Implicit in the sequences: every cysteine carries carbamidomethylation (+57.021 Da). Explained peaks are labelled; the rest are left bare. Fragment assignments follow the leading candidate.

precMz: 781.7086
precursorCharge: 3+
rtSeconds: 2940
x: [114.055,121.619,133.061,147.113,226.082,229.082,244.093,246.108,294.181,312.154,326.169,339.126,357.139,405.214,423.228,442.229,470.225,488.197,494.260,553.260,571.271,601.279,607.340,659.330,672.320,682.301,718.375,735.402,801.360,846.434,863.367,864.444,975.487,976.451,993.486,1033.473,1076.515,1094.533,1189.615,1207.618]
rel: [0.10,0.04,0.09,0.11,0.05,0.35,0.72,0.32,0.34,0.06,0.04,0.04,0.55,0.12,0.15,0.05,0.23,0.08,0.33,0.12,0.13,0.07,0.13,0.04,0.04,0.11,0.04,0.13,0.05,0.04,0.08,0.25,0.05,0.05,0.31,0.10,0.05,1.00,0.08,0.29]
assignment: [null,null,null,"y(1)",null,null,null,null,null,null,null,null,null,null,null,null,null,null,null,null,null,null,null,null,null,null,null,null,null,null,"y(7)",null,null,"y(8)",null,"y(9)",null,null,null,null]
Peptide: ALCN[+0.9840]HEVTVTAIGIGDMFHEK (very low, 35%) / ALCNHEVTVTAIGIGDMFHEK as its M+1 isotope (very low, 15%)

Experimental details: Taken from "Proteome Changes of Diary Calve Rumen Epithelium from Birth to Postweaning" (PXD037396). Sample from Bos taurus. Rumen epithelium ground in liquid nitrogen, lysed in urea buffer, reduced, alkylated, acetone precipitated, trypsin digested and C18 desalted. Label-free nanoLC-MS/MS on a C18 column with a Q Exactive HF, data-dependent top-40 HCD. Recorded for this sample: strain: Holstein; material: rumen epithelium. The enzyme used for digestion was trypsin. Mass spectrometer: Q Exactive HF. Fragmentation method: HCD.